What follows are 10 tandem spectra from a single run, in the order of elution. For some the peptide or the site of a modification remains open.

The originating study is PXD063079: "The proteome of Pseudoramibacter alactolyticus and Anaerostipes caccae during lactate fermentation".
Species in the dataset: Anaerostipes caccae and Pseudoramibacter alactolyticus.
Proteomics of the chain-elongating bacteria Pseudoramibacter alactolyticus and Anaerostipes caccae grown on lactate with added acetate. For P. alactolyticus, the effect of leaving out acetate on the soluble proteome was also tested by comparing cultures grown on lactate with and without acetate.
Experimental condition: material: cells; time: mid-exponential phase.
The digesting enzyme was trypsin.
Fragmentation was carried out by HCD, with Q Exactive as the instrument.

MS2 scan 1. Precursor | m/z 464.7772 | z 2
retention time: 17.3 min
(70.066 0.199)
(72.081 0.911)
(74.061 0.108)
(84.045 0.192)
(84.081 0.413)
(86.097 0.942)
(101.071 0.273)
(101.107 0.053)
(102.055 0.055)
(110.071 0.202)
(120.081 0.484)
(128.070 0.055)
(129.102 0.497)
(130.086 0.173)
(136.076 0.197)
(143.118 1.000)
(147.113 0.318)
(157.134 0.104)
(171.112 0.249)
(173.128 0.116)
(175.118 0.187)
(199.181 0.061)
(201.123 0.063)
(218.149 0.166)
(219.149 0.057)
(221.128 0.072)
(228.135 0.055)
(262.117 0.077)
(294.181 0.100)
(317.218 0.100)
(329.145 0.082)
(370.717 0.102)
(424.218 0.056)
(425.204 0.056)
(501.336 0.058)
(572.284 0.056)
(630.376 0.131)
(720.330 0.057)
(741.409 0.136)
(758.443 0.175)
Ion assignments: 72.081 [immonium V]; 84.045 [immonium E-H2O]; 84.081 [immonium K-NH3]; 86.097 [immonium L/I]; 101.071 [immonium Q]; 101.107 [immonium K]; 102.055 [immonium E]; 129.102 [y1-H2O]; 130.086 [y1-NH3]; 143.118 [a2]; 147.113 [y1]; 171.112 [b2]; 201.123 [y2-NH3]; 218.149 [y2]; 228.135 [internal VQ]; 317.218 [y3]; 329.145 [internal QEA]; 370.717 [y7-H2O²⁺]; 501.336 [y5]; 630.376 [y6]; 741.409 [y7-NH3]; 758.443 [y7]
Putative peptide: AVQEALVAK
Confidence in the match: 0.95

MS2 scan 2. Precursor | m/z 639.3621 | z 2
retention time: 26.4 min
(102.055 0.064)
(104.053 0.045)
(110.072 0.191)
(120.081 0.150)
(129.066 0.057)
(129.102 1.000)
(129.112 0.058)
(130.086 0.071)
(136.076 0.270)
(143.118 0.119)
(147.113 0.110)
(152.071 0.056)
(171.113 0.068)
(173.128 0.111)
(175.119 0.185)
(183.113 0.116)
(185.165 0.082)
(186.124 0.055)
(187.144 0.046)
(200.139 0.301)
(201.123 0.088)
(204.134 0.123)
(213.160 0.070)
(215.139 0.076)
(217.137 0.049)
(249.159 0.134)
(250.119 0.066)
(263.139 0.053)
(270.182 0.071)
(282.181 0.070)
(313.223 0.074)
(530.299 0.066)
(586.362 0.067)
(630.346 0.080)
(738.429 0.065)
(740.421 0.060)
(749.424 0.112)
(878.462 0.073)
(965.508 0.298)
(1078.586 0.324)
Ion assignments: 102.055 [immonium E]; 129.112 [immonium R]; 136.076 [immonium Y]; 175.119 [y1]; 183.113 [b2-NH3]; 200.139 [b2]; 313.223 [b3]; 586.362 [y5]; 749.424 [y6]; 878.462 [y7]; 965.508 [y8]; 1078.586 [y9]
Putative peptide: AKLSEYGLQLR
Confidence in the match: 0.90

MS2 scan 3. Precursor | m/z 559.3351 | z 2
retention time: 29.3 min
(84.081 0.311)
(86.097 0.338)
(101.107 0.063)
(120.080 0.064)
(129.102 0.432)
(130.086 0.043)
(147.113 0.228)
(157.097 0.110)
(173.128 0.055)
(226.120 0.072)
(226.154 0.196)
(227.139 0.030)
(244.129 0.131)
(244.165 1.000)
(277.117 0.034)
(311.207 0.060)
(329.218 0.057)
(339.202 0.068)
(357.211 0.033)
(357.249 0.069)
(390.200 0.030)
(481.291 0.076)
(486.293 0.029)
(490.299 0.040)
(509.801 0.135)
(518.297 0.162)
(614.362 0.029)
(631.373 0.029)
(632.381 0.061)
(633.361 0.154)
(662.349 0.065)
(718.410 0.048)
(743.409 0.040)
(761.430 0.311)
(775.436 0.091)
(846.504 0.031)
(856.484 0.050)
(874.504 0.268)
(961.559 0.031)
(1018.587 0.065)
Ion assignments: 84.081 [immonium K-NH3]; 86.097 [immonium L/I]; 101.107 [a1]; 129.102 [y1-H2O]; 130.086 [y1-NH3]; 147.113 [y1]; 226.154 [y2-H2O]; 227.139 [y2-NH3]; 244.165 [y2]; 357.211 [y6²⁺]; 518.297 [internal IYQI]; 775.436 [b6]; 846.504 [a7]; 856.484 [b7-H2O]; 874.504 [b7]
Putative peptide: KIYQIEVPK
Confidence in the match: 0.80
Also possible: something else (0.20)

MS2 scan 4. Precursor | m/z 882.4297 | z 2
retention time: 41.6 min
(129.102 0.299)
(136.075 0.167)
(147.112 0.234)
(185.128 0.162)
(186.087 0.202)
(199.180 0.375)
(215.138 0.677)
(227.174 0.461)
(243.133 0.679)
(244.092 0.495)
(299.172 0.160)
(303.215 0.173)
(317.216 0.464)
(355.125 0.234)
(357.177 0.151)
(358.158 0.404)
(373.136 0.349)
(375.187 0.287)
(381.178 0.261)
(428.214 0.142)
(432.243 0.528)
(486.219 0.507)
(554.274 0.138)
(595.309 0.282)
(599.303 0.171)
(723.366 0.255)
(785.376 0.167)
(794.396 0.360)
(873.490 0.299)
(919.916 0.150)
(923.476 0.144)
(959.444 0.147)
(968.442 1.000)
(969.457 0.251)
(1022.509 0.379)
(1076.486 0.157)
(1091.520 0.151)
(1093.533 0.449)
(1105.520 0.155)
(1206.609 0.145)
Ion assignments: nothing assigned
Putative peptide: unknown

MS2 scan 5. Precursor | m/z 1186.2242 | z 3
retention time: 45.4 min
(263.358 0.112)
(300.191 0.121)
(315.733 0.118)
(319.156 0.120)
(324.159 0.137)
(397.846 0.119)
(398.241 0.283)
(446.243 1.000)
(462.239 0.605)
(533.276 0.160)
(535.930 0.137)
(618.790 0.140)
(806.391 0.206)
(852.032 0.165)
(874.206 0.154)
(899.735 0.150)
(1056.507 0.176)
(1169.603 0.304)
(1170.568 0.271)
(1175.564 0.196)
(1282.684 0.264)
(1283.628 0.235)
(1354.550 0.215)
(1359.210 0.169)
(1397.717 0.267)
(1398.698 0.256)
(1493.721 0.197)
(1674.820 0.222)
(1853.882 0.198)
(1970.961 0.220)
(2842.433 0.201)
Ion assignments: nothing assigned
Putative peptide: no reliable match

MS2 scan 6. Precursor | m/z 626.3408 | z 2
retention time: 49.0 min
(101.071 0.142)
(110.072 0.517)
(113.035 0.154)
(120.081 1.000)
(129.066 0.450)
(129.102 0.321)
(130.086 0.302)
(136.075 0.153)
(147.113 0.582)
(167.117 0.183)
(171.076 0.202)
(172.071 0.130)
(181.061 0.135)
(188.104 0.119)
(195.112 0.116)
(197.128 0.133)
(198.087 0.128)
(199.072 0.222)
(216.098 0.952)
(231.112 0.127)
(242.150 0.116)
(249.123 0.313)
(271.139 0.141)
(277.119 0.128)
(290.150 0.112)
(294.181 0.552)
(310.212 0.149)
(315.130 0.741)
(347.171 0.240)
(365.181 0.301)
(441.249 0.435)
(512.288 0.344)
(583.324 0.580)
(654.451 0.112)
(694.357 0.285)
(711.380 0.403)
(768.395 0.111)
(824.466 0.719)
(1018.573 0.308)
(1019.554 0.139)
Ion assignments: nothing assigned
Putative peptide: no reliable match

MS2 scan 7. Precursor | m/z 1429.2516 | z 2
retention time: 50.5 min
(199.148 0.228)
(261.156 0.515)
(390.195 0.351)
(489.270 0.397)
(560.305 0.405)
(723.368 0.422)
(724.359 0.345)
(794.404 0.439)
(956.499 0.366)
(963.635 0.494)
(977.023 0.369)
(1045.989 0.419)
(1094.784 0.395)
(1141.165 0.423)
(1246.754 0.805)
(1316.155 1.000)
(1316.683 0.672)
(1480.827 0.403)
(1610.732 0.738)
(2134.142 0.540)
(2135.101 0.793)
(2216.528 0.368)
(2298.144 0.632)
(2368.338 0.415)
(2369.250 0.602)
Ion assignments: nothing assigned
Putative peptide: unidentified

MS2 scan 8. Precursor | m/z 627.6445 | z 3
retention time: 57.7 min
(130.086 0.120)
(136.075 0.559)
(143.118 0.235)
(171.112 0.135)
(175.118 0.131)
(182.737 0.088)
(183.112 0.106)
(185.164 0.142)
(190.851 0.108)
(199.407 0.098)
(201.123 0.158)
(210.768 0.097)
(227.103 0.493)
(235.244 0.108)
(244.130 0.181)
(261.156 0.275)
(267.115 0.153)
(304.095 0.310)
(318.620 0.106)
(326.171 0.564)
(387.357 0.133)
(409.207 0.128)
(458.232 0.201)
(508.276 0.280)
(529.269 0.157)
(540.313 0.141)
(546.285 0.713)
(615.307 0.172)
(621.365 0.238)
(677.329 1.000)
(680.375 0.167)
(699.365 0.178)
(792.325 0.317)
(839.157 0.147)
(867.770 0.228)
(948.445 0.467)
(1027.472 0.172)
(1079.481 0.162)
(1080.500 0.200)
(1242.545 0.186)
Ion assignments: 130.086 [y1-NH3]; 136.075 [immonium Y]; 183.112 [b2-H2O]; 201.123 [b2]; 227.103 [internal PE]; 244.130 [y2-NH3]; 261.156 [y2]; 304.095 [internal MGD]; 326.171 [internal PEV]; 546.285 [y5]; 621.365 [b6-H2O]; 677.329 [y6]; 948.445 [y9]; 1079.481 [y10]; 1242.545 [y11]
Putative peptide: ISIPEVYMGDVMGDLNK
Confidence in the match: 0.99

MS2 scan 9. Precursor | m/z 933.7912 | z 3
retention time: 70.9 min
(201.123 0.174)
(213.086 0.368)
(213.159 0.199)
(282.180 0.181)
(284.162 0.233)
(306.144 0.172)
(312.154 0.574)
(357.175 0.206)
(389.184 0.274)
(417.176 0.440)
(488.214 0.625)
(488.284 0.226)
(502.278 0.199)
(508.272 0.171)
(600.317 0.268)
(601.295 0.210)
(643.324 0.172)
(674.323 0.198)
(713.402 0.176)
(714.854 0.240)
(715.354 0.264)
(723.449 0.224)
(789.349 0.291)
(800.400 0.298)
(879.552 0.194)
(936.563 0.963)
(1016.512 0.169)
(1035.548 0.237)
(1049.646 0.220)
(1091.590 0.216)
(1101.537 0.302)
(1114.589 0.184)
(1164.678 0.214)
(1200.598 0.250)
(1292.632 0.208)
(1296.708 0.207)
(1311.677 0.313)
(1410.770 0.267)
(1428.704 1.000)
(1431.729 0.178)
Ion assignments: nothing assigned
Putative peptide: unidentified

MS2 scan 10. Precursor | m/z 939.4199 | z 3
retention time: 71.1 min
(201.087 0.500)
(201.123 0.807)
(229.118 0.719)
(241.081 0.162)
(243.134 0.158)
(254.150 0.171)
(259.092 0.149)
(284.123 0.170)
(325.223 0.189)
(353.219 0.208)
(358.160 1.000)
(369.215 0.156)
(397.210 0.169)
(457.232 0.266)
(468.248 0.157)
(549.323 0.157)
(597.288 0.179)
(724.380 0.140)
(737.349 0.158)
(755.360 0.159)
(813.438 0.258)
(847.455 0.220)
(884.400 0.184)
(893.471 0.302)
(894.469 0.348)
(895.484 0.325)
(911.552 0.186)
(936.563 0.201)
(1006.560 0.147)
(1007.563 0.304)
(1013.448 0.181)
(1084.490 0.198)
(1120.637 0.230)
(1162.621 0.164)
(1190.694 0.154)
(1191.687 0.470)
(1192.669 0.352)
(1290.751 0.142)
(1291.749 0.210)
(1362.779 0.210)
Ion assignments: 201.087 [y2-H2O]; 201.123 [a2]; 229.118 [b2]; 254.150 [internal PVG]; 284.123 [internal PAD]; 353.219 [internal PVGV]; 358.160 [b3]; 397.210 [internal EVPA]; 457.232 [b4]; 468.248 [internal PADIA]; 597.288 [internal PADIAE]; 813.438 [y8]
Putative peptide: DIEVPADIAESAEEAMDGC[+57.0215]PVGVIEEA
Confidence in the match: 0.60
Also possible: something else (0.40)